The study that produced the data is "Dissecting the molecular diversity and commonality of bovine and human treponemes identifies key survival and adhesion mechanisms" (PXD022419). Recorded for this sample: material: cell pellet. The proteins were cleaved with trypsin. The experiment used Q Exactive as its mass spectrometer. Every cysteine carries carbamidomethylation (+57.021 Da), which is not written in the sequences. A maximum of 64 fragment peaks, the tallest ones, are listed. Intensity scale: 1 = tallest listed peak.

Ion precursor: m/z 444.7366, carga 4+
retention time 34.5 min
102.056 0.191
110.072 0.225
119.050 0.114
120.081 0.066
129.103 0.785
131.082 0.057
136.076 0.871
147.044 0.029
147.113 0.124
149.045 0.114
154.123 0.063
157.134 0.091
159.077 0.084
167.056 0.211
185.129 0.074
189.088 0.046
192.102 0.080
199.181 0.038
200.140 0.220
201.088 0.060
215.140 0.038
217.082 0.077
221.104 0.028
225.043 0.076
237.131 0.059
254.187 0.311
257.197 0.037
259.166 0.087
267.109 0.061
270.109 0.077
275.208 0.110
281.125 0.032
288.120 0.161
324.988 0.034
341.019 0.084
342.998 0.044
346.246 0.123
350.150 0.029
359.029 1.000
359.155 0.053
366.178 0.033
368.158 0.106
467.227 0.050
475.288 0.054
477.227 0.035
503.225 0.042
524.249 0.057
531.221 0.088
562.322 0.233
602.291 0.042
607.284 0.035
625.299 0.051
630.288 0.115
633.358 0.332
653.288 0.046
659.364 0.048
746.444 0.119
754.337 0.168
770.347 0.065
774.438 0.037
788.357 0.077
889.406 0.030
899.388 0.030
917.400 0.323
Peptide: YTEHVSAEILASEAKK
Reliability: very strong
PTMs: none
Calculated mass: 1774.9101 Da
Cleavages seen: 11 of 15
Residues whose order the peaks leave open: Y1-H4, S6-A7
Peak identities: Imm-Y 136.08, y1-H2O 129.10, y6 633.36, b8 917.40, y5 562.32, Imm-H 110.07, Imm-E 102.06, internal SAE 288.12, y1 147.11, y3 346.25, y7 746.44, b5 630.29, y2 275.21, internal TEH 368.16, b4 531.22, internal SAE-H2O 270.11, b7 788.36, b7-H2O 770.35, y4 475.29, internal ASEA 359.16, internal TEHV 467.23, a4 503.23, a5 602.29, y2-H2O 257.20, internal EHV 366.18, b8-H2O 899.39, a8 889.41